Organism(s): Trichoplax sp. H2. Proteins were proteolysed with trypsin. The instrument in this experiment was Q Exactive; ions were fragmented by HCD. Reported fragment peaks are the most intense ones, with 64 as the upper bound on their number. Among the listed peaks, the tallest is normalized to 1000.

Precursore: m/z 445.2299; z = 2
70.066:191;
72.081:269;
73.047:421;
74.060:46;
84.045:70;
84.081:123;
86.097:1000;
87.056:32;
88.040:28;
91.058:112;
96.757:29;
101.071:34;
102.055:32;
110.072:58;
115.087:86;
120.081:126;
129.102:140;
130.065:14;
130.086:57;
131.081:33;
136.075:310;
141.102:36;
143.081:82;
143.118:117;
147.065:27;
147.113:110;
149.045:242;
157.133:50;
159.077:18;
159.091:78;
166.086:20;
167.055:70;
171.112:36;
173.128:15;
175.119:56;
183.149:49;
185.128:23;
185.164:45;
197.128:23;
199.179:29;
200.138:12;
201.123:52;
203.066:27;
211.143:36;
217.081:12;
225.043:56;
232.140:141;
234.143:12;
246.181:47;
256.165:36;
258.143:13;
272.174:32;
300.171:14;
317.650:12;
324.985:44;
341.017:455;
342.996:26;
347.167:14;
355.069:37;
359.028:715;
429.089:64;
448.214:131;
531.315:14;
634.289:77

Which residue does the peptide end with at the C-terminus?
It is arginine (R).

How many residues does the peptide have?
It has 8 residues.

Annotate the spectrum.
y1 +R at 175.12, y2 +G at 232.14, y3 +D at 347.17, y4 +T at 448.21, y5 +W at 634.29, y5 2+ at 317.65, b2 +AA at 143.08, b3 +L at 256.17, a2 at 115.09, Imm-T at 74.06, Imm-L/I at 86.10, Imm-D at 88.04, Imm-W at 159.09

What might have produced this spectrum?
AALWTDGR
Chance of being right: 0.99

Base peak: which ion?
The signal at m/z 86.097 corresponds to Imm-L/I, namely the immonium ion of leucine or isoleucine.

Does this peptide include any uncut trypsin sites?
Zero.

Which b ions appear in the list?
b2 and b3.